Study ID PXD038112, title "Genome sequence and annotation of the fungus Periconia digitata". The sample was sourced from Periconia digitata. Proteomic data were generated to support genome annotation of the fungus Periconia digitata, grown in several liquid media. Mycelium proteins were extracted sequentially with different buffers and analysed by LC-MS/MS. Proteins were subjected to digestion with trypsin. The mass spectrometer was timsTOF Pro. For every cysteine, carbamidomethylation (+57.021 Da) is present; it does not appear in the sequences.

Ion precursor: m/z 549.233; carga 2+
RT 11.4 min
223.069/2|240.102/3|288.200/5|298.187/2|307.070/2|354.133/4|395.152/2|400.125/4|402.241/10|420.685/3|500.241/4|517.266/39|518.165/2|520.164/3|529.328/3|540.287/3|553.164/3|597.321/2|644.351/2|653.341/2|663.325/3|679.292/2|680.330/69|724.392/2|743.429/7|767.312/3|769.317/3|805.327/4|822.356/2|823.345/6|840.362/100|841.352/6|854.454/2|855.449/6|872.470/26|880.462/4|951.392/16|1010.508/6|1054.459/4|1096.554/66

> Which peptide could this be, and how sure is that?
EQCYDNLR (prob. 0.99)

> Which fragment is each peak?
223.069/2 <unknown>|240.102/3 <unknown>|288.200/5 <y2>|298.187/2 <unknown>|307.070/2 <unknown>|354.133/4 <unknown>|395.152/2 <unknown>|400.125/4 <b3-H2O>|402.241/10 <y3>|420.685/3 <y6++>|500.241/4 <y4-NH3>|517.266/39 <y4>|518.165/2 <unknown>|520.164/3 <unknown>|529.328/3 <unknown>|540.287/3 <unknown>|553.164/3 <int(CYDN)>|597.321/2 <unknown>|644.351/2 <unknown>|653.341/2 <unknown>|663.325/3 <unknown>|679.292/2 <unknown>|680.330/69 <y5>|724.392/2 <unknown>|743.429/7 <unknown>|767.312/3 <unknown>|769.317/3 <unknown>|805.327/4 <unknown>|822.356/2 <y6-H2O>|823.345/6 <y6-NH3>|840.362/100 <y6>|841.352/6 <unknown>|854.454/2 <unknown>|855.449/6 <unknown>|872.470/26 <unknown>|880.462/4 <unknown>|951.392/16 <y7-NH3>|1010.508/6 <unknown>|1054.459/4 <unknown>|1096.554/66 <unknown>

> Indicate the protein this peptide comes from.
Coronin (PDIGIT_LOCUS10361, A0A9W4XX81), residues 22 to 29.